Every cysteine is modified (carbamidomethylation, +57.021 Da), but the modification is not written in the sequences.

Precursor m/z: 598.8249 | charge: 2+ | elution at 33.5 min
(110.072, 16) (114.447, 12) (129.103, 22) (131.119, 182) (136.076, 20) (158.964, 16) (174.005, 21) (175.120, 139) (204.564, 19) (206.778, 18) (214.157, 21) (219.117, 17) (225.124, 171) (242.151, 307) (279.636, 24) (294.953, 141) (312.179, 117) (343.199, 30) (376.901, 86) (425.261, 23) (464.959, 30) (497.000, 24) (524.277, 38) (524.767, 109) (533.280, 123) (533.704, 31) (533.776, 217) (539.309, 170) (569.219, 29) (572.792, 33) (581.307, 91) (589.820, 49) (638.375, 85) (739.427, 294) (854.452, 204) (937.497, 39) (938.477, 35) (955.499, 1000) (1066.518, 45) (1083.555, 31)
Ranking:
#1 IQTDTVNLHR (confident, 99%)
Mods: none
Molecular formula: C50H85N17O17
Calculated monoisotopic mass: 1195.6309 Da
Mass error: +3.6 ppm
Protein match: Ras-related protein Rab-9A (RAB9A, P51151)
Residues the ladder does not order: none
Marked peaks:
| m/z | ion |
|---|---|
| 110.072 | imm. H |
| 175.120 | y1+ |
| 214.157 | a2+ |
| 225.124 | b2-NH3+ |
| 242.151 | b2+ |
| 312.179 | y2+ |
| 343.199 | b3+ |
| 425.261 | y3+ |
| 533.280 | y9-H2O++ |
| 533.776 | y9-NH3++ |
| 539.309 | y4+ |
| 589.820 | prec-H2O++ |
| 638.375 | y5+ |
| 739.427 | y6+ |
| 854.452 | y7+ |
| 937.497 | y8-H2O+ |
| 938.477 | y8-NH3+ |
| 955.499 | y8+ |
| 1083.555 | y9+ |

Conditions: Organism: Homo sapiens. Peptides were fragmented with HCD.